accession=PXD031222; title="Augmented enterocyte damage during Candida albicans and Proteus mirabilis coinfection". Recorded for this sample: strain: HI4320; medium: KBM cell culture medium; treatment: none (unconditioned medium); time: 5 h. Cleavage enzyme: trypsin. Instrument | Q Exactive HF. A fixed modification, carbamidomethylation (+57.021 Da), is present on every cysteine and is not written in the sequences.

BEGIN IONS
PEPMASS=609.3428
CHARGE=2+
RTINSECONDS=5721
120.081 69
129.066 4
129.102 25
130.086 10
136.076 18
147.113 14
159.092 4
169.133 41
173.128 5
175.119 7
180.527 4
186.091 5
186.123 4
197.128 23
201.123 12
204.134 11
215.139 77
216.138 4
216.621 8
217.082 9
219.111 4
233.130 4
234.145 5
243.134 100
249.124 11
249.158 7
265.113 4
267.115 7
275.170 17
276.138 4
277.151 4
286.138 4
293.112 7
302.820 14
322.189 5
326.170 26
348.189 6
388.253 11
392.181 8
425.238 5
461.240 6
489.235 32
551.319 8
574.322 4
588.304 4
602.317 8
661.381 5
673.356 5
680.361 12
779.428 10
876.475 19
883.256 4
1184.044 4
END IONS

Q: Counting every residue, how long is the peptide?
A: 11 residues.

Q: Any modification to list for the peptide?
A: No, nothing to report.

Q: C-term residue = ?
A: The residue is lysine (K).

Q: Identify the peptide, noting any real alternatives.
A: IEVPVEYIAGK
Posterior probability: 0.99

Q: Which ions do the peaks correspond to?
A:
ion	m/z
AG internal	129.07
y1-H2O	129.10
y1-NH3	130.09
imm(Y)	136.08
y1	147.11
VP-CO internal	169.13
y2-H2O	186.12
VP internal	197.13
y2	204.13
a2	215.14
b2	243.13
y3	275.17
EY internal	293.11
EVP internal	326.17
YIA internal	348.19
y4	388.25
VEY internal	392.18
EVPV internal	425.24
PVEY internal	489.24
y5	551.32
PVEYI internal	602.32
PVEYIA internal	673.36
y6	680.36
y7	779.43
y8	876.48

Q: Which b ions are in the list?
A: b2.

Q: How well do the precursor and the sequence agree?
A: The calculated m/z equals 609.3424; accordingly, the error equals +0.6 ppm.